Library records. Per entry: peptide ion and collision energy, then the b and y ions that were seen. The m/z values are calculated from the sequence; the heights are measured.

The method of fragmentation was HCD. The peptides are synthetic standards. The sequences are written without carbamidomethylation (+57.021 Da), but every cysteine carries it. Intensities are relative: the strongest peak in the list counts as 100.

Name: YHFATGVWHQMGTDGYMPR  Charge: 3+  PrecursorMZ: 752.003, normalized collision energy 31
175.119 4 y1
272.172 11 y2
301.130 100 b2
403.212 4 y3
448.198 22 b3
519.235 3 b4
550.259 4 b9^2
566.276 1 y4
614.288 4 b10^2
620.283 1 b5
623.297 38 y5
646.779 14 y11^2
677.304 3 b6
738.324 4 y6
739.819 6 y12^2
776.373 8 b7
789.353 1 y13^2
817.864 5 y14^2
839.372 4 y7
868.388 8 y15^2
896.393 30 y8
903.906 12 y16^2
962.452 5 b8
977.440 20 y17^2
1027.434 33 y9
1099.511 1 b9
1155.492 26 y10
1292.551 14 y11
1478.630 7 y12

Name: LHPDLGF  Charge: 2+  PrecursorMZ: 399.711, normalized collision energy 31
166.086 100 y1
223.108 28 y2
232.119 2 b4^2
251.150 83 b2
348.203 1 b3
463.230 19 b4
576.314 6 b5
633.336 12 b6

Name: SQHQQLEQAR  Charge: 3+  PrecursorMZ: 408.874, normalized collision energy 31
175.119 63 y1
246.156 17 y2
374.215 72 y3
481.215 11 b4
503.257 100 y4
505.262 14 y8^2
609.274 36 b5
616.341 35 y5
872.458 11 y7